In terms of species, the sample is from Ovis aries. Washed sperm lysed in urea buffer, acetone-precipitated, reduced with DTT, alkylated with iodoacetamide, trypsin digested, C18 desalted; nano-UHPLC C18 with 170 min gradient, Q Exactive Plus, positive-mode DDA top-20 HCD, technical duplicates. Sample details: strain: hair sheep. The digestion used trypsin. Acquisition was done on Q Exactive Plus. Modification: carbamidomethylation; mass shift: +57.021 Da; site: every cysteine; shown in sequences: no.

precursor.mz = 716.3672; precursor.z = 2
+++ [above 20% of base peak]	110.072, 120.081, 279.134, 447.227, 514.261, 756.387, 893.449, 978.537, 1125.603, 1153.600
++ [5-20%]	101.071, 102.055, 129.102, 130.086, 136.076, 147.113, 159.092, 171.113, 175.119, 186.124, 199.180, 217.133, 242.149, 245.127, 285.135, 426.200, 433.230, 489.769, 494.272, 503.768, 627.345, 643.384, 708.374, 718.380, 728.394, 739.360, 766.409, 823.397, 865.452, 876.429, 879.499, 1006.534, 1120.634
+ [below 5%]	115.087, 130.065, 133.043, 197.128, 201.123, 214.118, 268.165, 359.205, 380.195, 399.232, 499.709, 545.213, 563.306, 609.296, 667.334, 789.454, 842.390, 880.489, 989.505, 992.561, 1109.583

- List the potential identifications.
    RLEDLEHLFPY | confident, 99%

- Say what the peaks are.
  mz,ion
279.134,y2
426.200,y3
399.232,b3
514.261,b4
627.345,b5
756.387,b6
893.449,b7
447.227,b7 2+
1006.534,b8
503.768,b8 2+
1153.600,b9
739.360,b6-NH3
989.505,b8-NH3
728.394,a6
865.452,a7
978.537,a8
1125.603,a9
217.133,int(FP-CO)
245.127,int(FP)
380.195,int(LEH)
102.055,imm(E)
110.072,imm(H)
120.081,imm(F)
136.076,imm(Y)

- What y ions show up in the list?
  y2 and y3.

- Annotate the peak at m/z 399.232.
  The ion observed at m/z 399.232 is b3. It represents the first 3 residues (RLE), charge 1+.

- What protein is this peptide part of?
  Fibronectin type III domain containing 8 (FNDC8, A0AC11C2K9), residues 311 to 321 (not unique: other genes encoding it, 1).